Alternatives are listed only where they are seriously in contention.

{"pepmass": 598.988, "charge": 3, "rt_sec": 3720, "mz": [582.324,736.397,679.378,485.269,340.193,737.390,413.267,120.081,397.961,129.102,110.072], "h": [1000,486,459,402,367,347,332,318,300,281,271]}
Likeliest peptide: AATK(+114.04)QAGGFLGPPPPSGK
Match confidence: 60%
Close rivals: none found
Observed mass: 1793.942 Da
Labelled peaks:
120.08 imm F
129.10 y1-H2O
340.19 y7++
485.27 y5
582.32 y6
679.38 y7
736.40 y8

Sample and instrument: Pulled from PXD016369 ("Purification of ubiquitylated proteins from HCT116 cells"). The sample is from Homo sapiens. Recorded for this sample: strain: HCT116; material: cells; health: colon carcinoma; treatment: untreated; dose: 0 M; time: 0 min; extract: di-Gly peptide enrichment of TUBE-captured ubiquitylated proteins. Proteins were proteolysed with trypsin. Instrument = Q Exactive.